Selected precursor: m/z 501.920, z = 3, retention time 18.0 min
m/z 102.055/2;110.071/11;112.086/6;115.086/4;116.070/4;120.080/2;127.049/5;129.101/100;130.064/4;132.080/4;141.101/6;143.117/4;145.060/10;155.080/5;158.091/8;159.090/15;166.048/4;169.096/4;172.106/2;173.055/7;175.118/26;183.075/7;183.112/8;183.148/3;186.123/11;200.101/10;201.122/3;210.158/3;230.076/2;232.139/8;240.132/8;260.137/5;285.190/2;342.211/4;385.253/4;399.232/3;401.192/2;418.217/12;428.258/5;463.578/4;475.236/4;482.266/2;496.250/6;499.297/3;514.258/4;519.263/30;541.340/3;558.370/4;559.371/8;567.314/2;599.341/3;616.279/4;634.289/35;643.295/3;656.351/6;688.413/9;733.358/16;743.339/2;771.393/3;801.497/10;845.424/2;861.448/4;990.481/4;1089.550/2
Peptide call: DGGGKVEKVDTWGR
Conf.: 99%
Modified residues: none; Matched intensity: 44%; Bonds covered: 12 of 13; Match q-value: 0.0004; Protein: Small ribosomal subunit protein bS6 (rpsF, Q9X8U2)
Interpreted peaks:
m/z 102.055/2 "immonium E";110.071/11 "unassigned";112.086/6 "immonium R-NH3";115.086/4 "unassigned";116.070/4 "unassigned";120.080/2 "unassigned";127.049/5 "unassigned";129.101/100 "unassigned";130.064/4 "unassigned";132.080/4 "unassigned";141.101/6 "unassigned";143.117/4 "unassigned";145.060/10 "a2";155.080/5 "unassigned";158.091/8 "y1-NH3";159.090/15 "immonium W";166.048/4 "unassigned";169.096/4 "unassigned";172.106/2 "unassigned";173.055/7 "b2";175.118/26 "y1";183.075/7 "unassigned";183.112/8 "unassigned";183.148/3 "unassigned";186.123/11 "internal GK";200.101/10 "unassigned";201.122/3 "unassigned";210.158/3 "unassigned";230.076/2 "b3";232.139/8 "y2";240.132/8 "unassigned";260.137/5 "y4++";285.190/2 "internal GKV";342.211/4 "internal GGKV";385.253/4 "unassigned";399.232/3 "unassigned";401.192/2 "y3-NH3";418.217/12 "y3";428.258/5 "unassigned";463.578/4 "y13+++";475.236/4 "unassigned";482.266/2 "unassigned";496.250/6 "unassigned";499.297/3 "unassigned";514.258/4 "b6";519.263/30 "y4";541.340/3 "unassigned";558.370/4 "unassigned";559.371/8 "unassigned";567.314/2 "unassigned";599.341/3 "unassigned";616.279/4 "y5-H2O";634.289/35 "y5";643.295/3 "b7";656.351/6 "unassigned";688.413/9 "unassigned";733.358/16 "y6";743.339/2 "unassigned";771.393/3 "b8";801.497/10 "unassigned";845.424/2 "unassigned";861.448/4 "y7";990.481/4 "unassigned";1089.550/2 "y9"

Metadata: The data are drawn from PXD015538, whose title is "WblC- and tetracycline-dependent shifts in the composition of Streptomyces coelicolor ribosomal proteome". The material is from Streptomyces coelicolor A3(2). Recorded for this sample: strain: A3(2); material: 70S ribosome fraction; genotype: wblC deletion mutant; treatment: tetracycline; dose: 0.25 µg/ml; time: 2 h. Proteolysis was carried out with trypsin. Run on Q Exactive, fragmented with HCD.